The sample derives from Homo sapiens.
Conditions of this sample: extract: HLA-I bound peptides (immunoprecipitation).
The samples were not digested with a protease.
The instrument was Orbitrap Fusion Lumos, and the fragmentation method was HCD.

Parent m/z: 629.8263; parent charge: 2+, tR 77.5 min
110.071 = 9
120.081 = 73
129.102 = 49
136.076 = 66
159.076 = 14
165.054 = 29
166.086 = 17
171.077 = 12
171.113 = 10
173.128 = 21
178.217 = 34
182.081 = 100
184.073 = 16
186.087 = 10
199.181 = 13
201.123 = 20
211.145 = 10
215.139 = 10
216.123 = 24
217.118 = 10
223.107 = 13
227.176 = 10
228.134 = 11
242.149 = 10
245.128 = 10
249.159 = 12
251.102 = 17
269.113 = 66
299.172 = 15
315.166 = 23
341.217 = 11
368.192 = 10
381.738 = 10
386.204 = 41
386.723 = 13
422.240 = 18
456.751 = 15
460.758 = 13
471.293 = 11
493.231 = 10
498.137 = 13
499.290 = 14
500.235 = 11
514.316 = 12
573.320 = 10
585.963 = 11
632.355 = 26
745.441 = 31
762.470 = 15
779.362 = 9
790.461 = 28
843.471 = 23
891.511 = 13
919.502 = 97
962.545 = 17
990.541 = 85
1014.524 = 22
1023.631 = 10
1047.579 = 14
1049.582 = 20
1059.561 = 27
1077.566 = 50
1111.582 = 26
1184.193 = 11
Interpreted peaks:
182.081  y1
919.502  b7
990.541  b8
120.081  Imm-F
136.076  Imm-Y
269.113  y2
1077.566  b9
790.461  b6
1059.561  b9-H2O
1111.582  y9
1014.524  y8
1049.582  a9
251.102  y2-H2O
962.545  a8
762.470  a6
159.076  AS internal
891.511  a7
514.316  b4
245.128  b2
211.145  PL internal
What it could be: {"FPLRYLEASY": "firm, 99%"}
Modified residues: none | Error: -1.1 ppm | Matched intensity: 52% | Bond coverage: 7 of 9 | Source protein: SH2 domain-containing protein 3C (SH2D3C, Q8N5H7) | Location: 323-332 | Protein's organism: Homo sapiens | Precursor neutral mass: 1257.638 Da | Order not fixed by the main ion series: L3-R4, Y5-L6